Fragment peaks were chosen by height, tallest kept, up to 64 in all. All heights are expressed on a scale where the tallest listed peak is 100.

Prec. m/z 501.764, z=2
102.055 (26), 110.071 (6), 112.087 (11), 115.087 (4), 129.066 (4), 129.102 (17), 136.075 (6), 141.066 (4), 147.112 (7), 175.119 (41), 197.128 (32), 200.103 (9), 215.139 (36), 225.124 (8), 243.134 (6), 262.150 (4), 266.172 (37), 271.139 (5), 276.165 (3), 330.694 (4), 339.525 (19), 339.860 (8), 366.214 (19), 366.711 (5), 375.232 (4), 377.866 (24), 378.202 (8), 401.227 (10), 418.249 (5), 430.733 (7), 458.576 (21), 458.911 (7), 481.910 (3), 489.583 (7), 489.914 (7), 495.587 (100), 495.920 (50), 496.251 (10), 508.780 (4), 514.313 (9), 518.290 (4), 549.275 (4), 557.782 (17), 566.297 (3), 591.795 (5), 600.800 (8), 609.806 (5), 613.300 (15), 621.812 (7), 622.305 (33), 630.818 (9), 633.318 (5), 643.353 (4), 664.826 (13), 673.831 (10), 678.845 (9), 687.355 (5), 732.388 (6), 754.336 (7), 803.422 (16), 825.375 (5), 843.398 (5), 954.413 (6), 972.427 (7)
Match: AQAVDIETR
Confidence: highly likely
Formula: C41H71N13O16
Calculated mass: 1001.5142 Da
Share of listed intensity explained: 16%
Backbone bonds with an ion: 6 of 8
From protein: Cadherin-12 (Cdh12, Q5RJH3)
Position in protein: 129-137
Residues the ladder does not order: A1-Q2, I6-E7
Peak labels: 175.119: y1 +R | 276.165: y2 +T | 518.290: y4 +IE | 633.318: y5 +D | 732.388: y6 +V | 803.422: y7 +A | 200.103: b2 +AQ | 271.139: b3 +A | 102.055: imm E | 112.087: imm R-NH3

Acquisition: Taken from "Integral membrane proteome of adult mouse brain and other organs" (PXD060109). Source organism: Mus musculus. Recorded for this sample: genotype: wild type; material: forebrain; extract: integral membrane fraction (carbonate-extracted); time: adult. The protein sample was treated with trypsin for digestion.